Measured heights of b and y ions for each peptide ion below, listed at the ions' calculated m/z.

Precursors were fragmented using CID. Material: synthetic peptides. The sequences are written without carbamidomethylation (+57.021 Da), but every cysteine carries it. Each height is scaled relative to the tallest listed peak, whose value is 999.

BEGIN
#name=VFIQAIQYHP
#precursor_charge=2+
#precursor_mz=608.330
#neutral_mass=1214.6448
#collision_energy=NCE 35
#1 (485.261, 999) y8^2+
#2 (544.251, 914) y4
#3 (856.431, 664) y7
#4 (728.373, 648) y6
#5 (672.408, 645) b6
#6 (657.336, 620) y5
#7 (559.324, 483) b5
#8 (969.515, 476) y8
#9 (247.144, 372) b2
#10 (550.798, 366) b9^2+
#11 (416.193, 330) y3
#12 (800.466, 256) b7
#13 (360.228, 185) b3
#14 (488.287, 182) b4
#15 (963.530, 174) b8
#16 (1100.589, 128) b9
#17 (253.130, 101) y2
#18 (558.795, 77) y9^2+
#19 (428.719, 43) y7^2+
#20 (1116.584, 11) y9
#21 (329.171, 10) y5^2+
END

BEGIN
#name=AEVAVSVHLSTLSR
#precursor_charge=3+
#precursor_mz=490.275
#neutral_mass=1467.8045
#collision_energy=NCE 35
#1 (634.870, 999) y12^2+
#2 (585.336, 473) y11^2+
#3 (201.087, 166) b2
#4 (549.817, 114) y10^2+
#5 (500.283, 112) y9^2+
#6 (300.155, 75) b3
#7 (371.193, 64) b4
#8 (476.283, 55) y4
#9 (470.261, 55) b5
#10 (699.391, 49) y13^2+
#11 (456.767, 42) y8^2+
#12 (407.233, 37) y7^2+
#13 (397.214, 28) b8^2+
#14 (375.235, 25) y3
#15 (604.338, 24) b12^2+
#16 (262.151, 22) y2
#17 (175.119, 18) y1
#18 (656.361, 17) b7
#19 (676.399, 16) y6
#20 (563.315, 15) y5
#21 (813.458, 13) y7
#22 (557.293, 13) b6
#23 (282.161, 11) y5^2+
#24 (497.272, 10) b10^2+
#25 (647.854, 9) b13^2+
#26 (793.420, 7) b8
#27 (999.558, 1) y9
#28 (906.504, 1) b9
#29 (1094.584, 1) b11
#30 (993.536, 1) b10
#31 (1098.627, 1) y10
#32 (188.121, 1) y3^2+
END

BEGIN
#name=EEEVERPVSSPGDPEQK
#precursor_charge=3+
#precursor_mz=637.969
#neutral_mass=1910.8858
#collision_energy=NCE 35
#1 (385.688, 999) y7^2+
#2 (620.296, 902) b11^2+
#3 (770.368, 669) y7
#4 (713.352, 477) y13^2+
#5 (648.807, 405) b12^2+
#6 (648.831, 405) y12^2+
#7 (762.886, 335) y14^2+
#8 (501.267, 283) y4
#9 (429.204, 211) y8^2+
#10 (944.432, 138) y9
#11 (570.780, 127) y11^2+
#12 (673.315, 125) y6
#13 (706.320, 89) b13^2+
#14 (472.720, 84) y9^2+
#15 (857.400, 82) y8
#16 (571.770, 75) b10^2+
#17 (772.347, 61) b6
#18 (616.246, 44) b5
#19 (616.294, 44) y5
#20 (386.677, 40) b6^2+
#21 (388.135, 37) b3
#22 (968.468, 33) b8
#23 (1142.532, 31) b10
#24 (259.092, 23) b2
#25 (275.171, 20) y2
#26 (819.368, 20) b15^2+
#27 (484.738, 19) b8^2+
#28 (528.254, 16) b9^2+
#29 (487.203, 12) b4
#30 (1140.553, 12) y11
#31 (1055.500, 12) b9
#32 (1043.500, 8) y10
#33 (251.137, 7) y4^2+
#34 (308.650, 3) y5^2+
#35 (869.400, 2) b7
#36 (337.161, 2) y6^2+
#37 (883.397, 1) b16^2+
#38 (404.214, 1) y3
END

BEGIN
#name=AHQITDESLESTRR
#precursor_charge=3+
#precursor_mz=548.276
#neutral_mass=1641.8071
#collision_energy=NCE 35
#1 (717.863, 999) y12^2+
#2 (653.833, 354) y11^2+
#3 (209.103, 186) b2
#4 (489.254, 169) y8^2+
#5 (597.291, 70) y10^2+
#6 (337.162, 63) b3
#7 (424.733, 47) y7^2+
#8 (519.300, 26) y4
#9 (666.321, 21) b6
#10 (450.246, 16) b4
#11 (734.855, 15) b13^2+
#12 (260.154, 10) y4^2+
#13 (786.392, 8) y13^2+
#14 (795.363, 8) b7
#15 (166.114, 7) y2^2+
#16 (175.119, 6) y1
#17 (648.342, 6) y5
#18 (977.501, 4) y8
#19 (432.268, 4) y3
#20 (882.395, 3) b8
#21 (848.458, 3) y7
#22 (498.243, 2) b9^2+
#23 (324.675, 2) y5^2+
#24 (1124.522, 2) b10
#25 (381.217, 1) y6^2+
#26 (761.426, 1) y6
#27 (398.185, 1) b7^2+
#28 (331.220, 1) y2
#29 (276.150, 1) b5^2+
#30 (606.281, 1) b11^2+
#31 (551.294, 1) b5
#32 (225.627, 1) b4^2+
#33 (995.479, 1) b9
#34 (562.765, 1) b10^2+
#35 (333.664, 1) b6^2+
#36 (1193.576, 1) y10
#37 (1092.528, 1) y9
#38 (169.085, 1) b3^2+
END

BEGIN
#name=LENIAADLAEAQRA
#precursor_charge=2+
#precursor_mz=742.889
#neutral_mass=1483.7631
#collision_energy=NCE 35
#1 (698.365, 999) b13^2+
#2 (1015.517, 679) y10
#3 (574.294, 558) y5
#4 (944.480, 532) y9
#5 (645.331, 423) y6
#6 (873.442, 417) y8
#7 (445.252, 357) y4
#8 (911.483, 288) b9
#9 (1040.526, 229) b10
#10 (758.416, 199) y7
#11 (1239.622, 181) b12
#12 (840.446, 176) b8
#13 (357.177, 151) b3
#14 (612.335, 146) b6
#15 (1111.563, 145) b11
#16 (541.298, 145) b5
#17 (374.215, 136) y3
#18 (470.261, 126) b4
#19 (727.362, 117) b7
#20 (246.156, 89) y2
#21 (1242.644, 68) y12
#22 (1128.601, 61) y11
#23 (243.134, 41) b2
#24 (621.826, 26) y12^2+
#25 (686.347, 6) y13^2+
#26 (508.262, 3) y10^2+
#27 (437.225, 2) y8^2+
#28 (1371.686, 1) y13
#29 (1395.723, 1) b13
END

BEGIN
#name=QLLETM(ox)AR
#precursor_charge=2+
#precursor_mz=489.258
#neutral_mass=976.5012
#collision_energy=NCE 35
#1 (623.282, 999) y5
#2 (736.366, 756) y6
#3 (368.687, 661) y6^2+
#4 (494.239, 639) y4
#5 (393.191, 309) y3
#6 (246.156, 276) y2
#7 (242.150, 230) b2
#8 (355.234, 158) b3
#9 (175.119, 80) y1
#10 (312.145, 37) y5^2+
#11 (803.397, 22) b7
#12 (732.360, 18) b6
#13 (849.450, 16) y7
#14 (585.324, 16) b5
#15 (425.229, 14) y7^2+
#16 (484.277, 5) b4
END

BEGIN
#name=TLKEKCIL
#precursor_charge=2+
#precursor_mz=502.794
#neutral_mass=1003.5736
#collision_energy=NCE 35
#1 (437.247, 999) b7^2+
#2 (395.728, 875) y6^2+
#3 (790.449, 615) y6
#4 (662.354, 292) y5
#5 (215.139, 257) b2
#6 (472.277, 164) b4
#7 (452.270, 124) y7^2+
#8 (600.372, 115) b5
#9 (533.312, 98) y4
#10 (405.217, 92) y3
#11 (873.486, 88) b7
#12 (380.705, 80) b6^2+
#13 (245.186, 73) y2
#14 (760.402, 72) b6
#15 (343.234, 41) b3
#16 (903.533, 9) y7
#17 (300.689, 8) b5^2+
END

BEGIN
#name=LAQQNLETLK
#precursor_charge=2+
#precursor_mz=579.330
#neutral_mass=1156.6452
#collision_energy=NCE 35
#1 (845.473, 999) y7
#2 (490.287, 815) y4
#3 (717.414, 706) y6
#4 (522.788, 541) y9^2+
#5 (361.245, 497) y3
#6 (973.531, 469) y8
#7 (603.371, 285) y5
#8 (797.415, 185) b7
#9 (313.187, 166) b3
#10 (1011.547, 163) b9
#11 (668.373, 154) b6
#12 (441.246, 123) b4
#13 (555.289, 110) b5
#14 (1044.568, 99) y9
#15 (185.128, 92) b2
#16 (260.197, 83) y2
#17 (898.463, 64) b8
#18 (423.240, 18) y7^2+
#19 (359.211, 4) y6^2+
#20 (302.189, 1) y5^2+
END

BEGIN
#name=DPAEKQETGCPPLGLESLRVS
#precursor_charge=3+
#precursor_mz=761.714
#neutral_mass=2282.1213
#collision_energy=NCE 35
#1 (584.340, 999) y11^2+
#2 (1116.463, 432) b10
#3 (743.390, 297) y14^2+
#4 (860.484, 269) y8
#5 (712.330, 245) b13^2+
#6 (1040.012, 166) b19^2+
#7 (1167.673, 163) y11
#8 (558.735, 161) b10^2+
#9 (861.904, 152) b16^2+
#10 (690.378, 150) y6
#11 (740.840, 103) b14^2+
#12 (664.356, 89) y12^2+
#13 (797.383, 84) b15^2+
#14 (561.336, 83) y5
#15 (1070.620, 77) y10
#16 (803.462, 69) y7
#17 (607.261, 65) b11^2+
#18 (1000.510, 63) y18^2+
#19 (905.420, 62) b17^2+
#20 (798.363, 52) b7
#21 (935.988, 52) y17^2+
#22 (899.411, 51) b8
#23 (956.432, 46) b9
#24 (474.303, 43) y4
#25 (1089.547, 43) b20^2+
#26 (487.287, 41) y9^2+
#27 (655.788, 41) b12^2+
#28 (669.320, 39) b6
#29 (692.866, 38) y13^2+
#30 (961.962, 35) b18^2+
#31 (541.262, 35) b5
#32 (413.167, 35) b4
#33 (361.219, 32) y3
#34 (871.941, 30) y16^2+
#35 (973.568, 28) y9
#36 (1036.028, 20) y19^2+
#37 (284.124, 20) b3
#38 (535.814, 18) y10^2+
#39 (478.720, 16) b9^2+
#40 (450.209, 12) b8^2+
#41 (1084.554, 7) y20^2+
#42 (271.134, 7) b5^2+
#43 (1310.568, 5) b12
#44 (1423.652, 4) b13
#45 (402.235, 4) y7^2+
#46 (1213.515, 4) b11
#47 (335.164, 3) b6^2+
#48 (1327.704, 2) y12
#49 (281.171, 2) y5^2+
#50 (1480.674, 1) b14
#51 (213.087, 1) b2
END